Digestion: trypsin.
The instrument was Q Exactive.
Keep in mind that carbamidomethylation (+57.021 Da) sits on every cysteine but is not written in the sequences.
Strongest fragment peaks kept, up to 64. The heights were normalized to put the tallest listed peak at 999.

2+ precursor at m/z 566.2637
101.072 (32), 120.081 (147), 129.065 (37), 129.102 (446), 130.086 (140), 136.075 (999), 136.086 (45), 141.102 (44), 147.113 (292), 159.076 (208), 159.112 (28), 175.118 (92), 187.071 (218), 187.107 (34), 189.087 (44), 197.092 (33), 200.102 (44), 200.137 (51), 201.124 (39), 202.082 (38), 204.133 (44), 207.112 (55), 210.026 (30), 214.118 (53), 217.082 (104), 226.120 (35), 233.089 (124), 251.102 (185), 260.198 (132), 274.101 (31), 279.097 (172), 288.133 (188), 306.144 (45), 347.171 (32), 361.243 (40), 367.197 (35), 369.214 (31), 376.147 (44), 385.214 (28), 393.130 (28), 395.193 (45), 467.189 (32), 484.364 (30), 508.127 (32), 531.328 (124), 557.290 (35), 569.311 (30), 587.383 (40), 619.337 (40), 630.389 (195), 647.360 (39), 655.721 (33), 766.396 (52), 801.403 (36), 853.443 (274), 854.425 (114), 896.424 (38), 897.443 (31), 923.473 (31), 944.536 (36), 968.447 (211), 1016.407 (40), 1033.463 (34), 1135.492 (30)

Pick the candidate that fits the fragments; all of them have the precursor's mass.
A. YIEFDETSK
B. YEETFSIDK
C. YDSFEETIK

C

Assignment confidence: confident
Fragment ions: Y immonium 136.075, y1-H2O 129.102, y1 147.113, y7 853.443, y8 968.447, a2 251.102, b2 279.097, F immonium 120.081, y1-NH3 130.086, y2 260.198, y6 766.396, y3 361.243, y5 619.337